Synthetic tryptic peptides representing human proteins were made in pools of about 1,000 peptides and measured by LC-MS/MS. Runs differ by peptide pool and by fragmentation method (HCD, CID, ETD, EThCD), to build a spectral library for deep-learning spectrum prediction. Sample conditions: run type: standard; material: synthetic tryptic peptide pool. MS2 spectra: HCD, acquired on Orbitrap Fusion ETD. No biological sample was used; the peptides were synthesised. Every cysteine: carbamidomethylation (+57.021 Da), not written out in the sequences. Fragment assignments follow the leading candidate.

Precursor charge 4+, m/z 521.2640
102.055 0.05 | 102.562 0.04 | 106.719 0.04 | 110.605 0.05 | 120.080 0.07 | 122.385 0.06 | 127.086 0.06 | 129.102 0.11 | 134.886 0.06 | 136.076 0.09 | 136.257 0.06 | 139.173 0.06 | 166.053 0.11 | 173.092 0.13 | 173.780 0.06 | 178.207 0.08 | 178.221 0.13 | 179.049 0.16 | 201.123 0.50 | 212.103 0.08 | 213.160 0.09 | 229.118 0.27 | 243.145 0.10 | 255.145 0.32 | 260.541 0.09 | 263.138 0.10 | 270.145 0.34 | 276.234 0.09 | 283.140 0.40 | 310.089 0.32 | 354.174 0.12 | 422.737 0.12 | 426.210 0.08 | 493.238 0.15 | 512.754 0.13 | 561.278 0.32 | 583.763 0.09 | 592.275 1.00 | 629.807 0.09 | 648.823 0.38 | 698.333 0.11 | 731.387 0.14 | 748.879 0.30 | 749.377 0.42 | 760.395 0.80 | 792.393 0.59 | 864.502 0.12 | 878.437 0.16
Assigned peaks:
  173.092 y2 +PG
  270.145 y3 +P
  561.278 y6 +PHG
  698.333 y7 +H
  592.275 y11^2
  648.823 y12^2 +L
  748.879 y14^2 +SL
  792.393 y15^2 +S
  229.118 b2 +VE
  878.437 b17^2
  583.763 y11-NH3^2
  201.123 a2
  212.103 internal PN
  102.055 imm E
  749.377 y14^2+i
Proposed peptide: VEGGGVSSLLPNHHHPHGPPG
Match probability: 99%
Other candidates: none
PTMs: none; Elemental formula: C91H136N30O27; Calculated monoisotopic mass: 2081.0191 Da; Precursor mass error: +3.7 ppm; Explained intensity: 51%; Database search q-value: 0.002; Neutral mass: 2081.027 Da; Order not shown by the fragments: V1-E2, G3-V6, S8-L9, P11-H14, P16-H17, P20-G21